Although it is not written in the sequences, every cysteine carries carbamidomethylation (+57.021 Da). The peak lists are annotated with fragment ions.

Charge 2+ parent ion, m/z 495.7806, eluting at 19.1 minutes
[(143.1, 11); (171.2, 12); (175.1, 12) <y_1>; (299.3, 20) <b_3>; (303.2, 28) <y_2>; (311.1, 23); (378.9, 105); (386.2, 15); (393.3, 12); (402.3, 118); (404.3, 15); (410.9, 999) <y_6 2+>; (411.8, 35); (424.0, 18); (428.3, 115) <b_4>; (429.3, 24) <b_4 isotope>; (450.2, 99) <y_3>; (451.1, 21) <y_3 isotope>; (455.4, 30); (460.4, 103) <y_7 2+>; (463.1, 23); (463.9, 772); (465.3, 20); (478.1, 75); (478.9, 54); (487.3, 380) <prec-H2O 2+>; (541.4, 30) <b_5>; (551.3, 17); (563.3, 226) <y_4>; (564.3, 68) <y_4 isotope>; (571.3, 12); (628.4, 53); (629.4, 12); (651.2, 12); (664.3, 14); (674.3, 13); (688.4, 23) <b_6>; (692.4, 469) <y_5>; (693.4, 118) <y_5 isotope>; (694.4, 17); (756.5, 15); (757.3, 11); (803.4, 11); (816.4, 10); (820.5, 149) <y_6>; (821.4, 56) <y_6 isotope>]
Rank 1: AVKELM(ox)QR - near certain
Modified residues: oxidation on M6
Chemical formula: C41H75N13O13S
Calculated mass: 989.5328 Da
Precursor error: +14.0 ppm
Bond coverage: 7 of 7
Stretches of unproven order: none

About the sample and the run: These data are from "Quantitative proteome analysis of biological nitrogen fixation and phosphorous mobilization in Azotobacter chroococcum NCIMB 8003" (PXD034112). Conditions of this sample: organism: Azotobacter chroococcum; strain: NCIMB 8003; material: cells. For digestion, trypsin was used. Fragment spectra were generated by CID and measured on Orbitrap Fusion. Fragments were measured at unit resolution, so match them within 0.5 m/z.